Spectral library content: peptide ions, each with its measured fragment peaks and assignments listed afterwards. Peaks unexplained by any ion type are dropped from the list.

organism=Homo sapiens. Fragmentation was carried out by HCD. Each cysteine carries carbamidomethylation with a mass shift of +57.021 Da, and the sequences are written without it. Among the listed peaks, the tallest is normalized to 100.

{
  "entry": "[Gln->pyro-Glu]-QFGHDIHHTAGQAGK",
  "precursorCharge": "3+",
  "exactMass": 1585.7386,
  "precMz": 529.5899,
  "mz": [101.072,110.072,120.082,129.103,130.087,147.114,186.125,204.136,231.114,239.116,251.152,253.095,257.126,259.110,275.173,376.198,385.203,425.195,443.555,445.222,453.191,453.732,460.254,478.214,519.734,523.586,531.292,558.786,564.260,567.791,568.219,592.770,632.340,647.791,653.308,656.799,664.832,681.303,692.319,711.822,712.323,720.829,752.378,769.402,790.368,818.363],
  "ab": [6,100,8,38,20,22,9,25,8,6,5,5,5,4,13,23,30,17,5,18,12,8,9,8,5,41,21,6,4,12,38,10,35,11,11,16,5,22,6,4,4,5,9,10,16,27],
  "label": ["immonium Q","immonium H","immonium F","y(1)-H2O","y(1)-NH3","y(1)","y(2)-H2O","y(2)","a(2)","internal HT","internal IH","internal HD","internal AGQ","b(2)","y(3)","y(8)-H2O++","y(8)++","a(4)","y(13)+++","y(9)-NH3++","b(4)","y(9)++","y(5)","b(8)++","b(9)-H2O++","prec-H2O+++","y(6)","y(11)-H2O++","b(10)++","y(11)++","b(5)","b(11)++","y(7)","b(12)-H2O++","a(6)","b(12)++","y(13)++","b(6)","b(13)++","b(14)-H2O++","b(14)-H2O++ M+1","b(14)++","y(8)-NH3","y(8)","a(7)","b(7)"]
}
Match confidence: high

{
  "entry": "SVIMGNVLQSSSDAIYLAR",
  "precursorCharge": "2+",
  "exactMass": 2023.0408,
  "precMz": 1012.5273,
  "mz": [104.054,136.076,159.113,175.119,187.108,246.157,271.140,300.192,303.113,329.182,359.240,402.182,416.196,522.305,584.289,585.273,635.390,683.357,684.338,701.363,706.426,821.453,908.489,995.523,1082.549,1192.595,1193.578,1210.609,1323.689,1422.758,1536.805,1593.819],
  "ab": [6,15,8,29,35,21,6,44,15,5,22,9,7,33,6,9,5,6,5,20,27,5,8,27,69,6,16,59,100,20,7,22],
  "label": ["immonium M","immonium Y","a(2)","y(1)","b(2)","y(2)","internal GNV","b(3)","internal MGN","internal LQS","y(3)","internal MGNV","internal IMGN","y(4)","b(6)-H2O","b(6)-NH3","y(5)","b(7)-H2O","b(7)-NH3","b(7)","y(6)","y(7)","y(8)","y(9)","y(10)","y(11)-H2O","y(11)-NH3","y(11)","y(12)","y(13)","y(14)","y(15)"]
}
Match confidence: high

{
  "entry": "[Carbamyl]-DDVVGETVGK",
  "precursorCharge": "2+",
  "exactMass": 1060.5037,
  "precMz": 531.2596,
  "mz": [129.102,130.086,131.045,147.113,157.097,159.040,171.149,173.128,186.124,187.071,187.107,199.144,201.123,204.134,215.103,256.056,270.108,274.066,286.139,288.118,303.202,345.140,355.124,373.135,387.187,404.250,444.208,472.203,515.282,533.292,572.302,590.313,671.371,689.382,788.450,903.478],
  "ab": [10,5,20,8,3,47,6,4,5,5,15,3,2,41,2,7,9,73,6,15,20,43,5,59,9,18,2,5,2,6,6,87,5,100,8,8],
  "label": ["y(1)-H2O","y(1)-NH3","a(1)","y(1)","internal VG","b(1)","internal VV-CO","internal TV-CO","y(2)-H2O","internal GE","y(2)-NH3","internal VV","internal TV","y(2)","internal DV","b(2)-H2O","internal GET-H2O","b(2)","internal VGE","internal GET","y(3)","a(3)","b(3)-H2O","b(3)","internal VGET","y(4)","a(4)","b(4)","y(5)-H2O","y(5)","y(6)-H2O","y(6)","y(7)-H2O","y(7)","y(8)","y(9)"]
}
Match confidence: high

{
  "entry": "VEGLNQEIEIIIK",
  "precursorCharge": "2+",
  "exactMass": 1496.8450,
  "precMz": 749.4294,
  "mz": [129.103,130.086,147.113,187.071,201.124,229.118,243.109,260.197,285.156,286.140,300.156,371.229,373.281,399.224,486.366,495.257,496.242,513.268,615.408,624.300,641.330,728.492,753.342,770.368,857.535,866.425,968.571,985.594,1012.503,1082.607,1099.635,1125.589,1269.745],
  "ab": [22,33,57,6,81,91,13,53,10,100,8,60,72,21,37,6,12,14,54,18,9,54,13,8,69,7,14,44,8,12,95,12,62],
  "label": ["y(1)-H2O","y(1)-NH3","y(1)","internal EG","a(2)","b(2)","internal NQ","y(2)","internal GLN","b(3)","internal EGL","a(4)","y(3)","b(4)","y(4)","b(5)-H2O","b(5)-NH3","b(5)","y(5)","b(6)-NH3","b(6)","y(6)","b(7)-NH3","b(7)","y(7)","b(8)-NH3","y(8)-NH3","y(8)","b(9)","y(9)-NH3","y(9)","b(10)","y(11)"]
}
Match confidence: high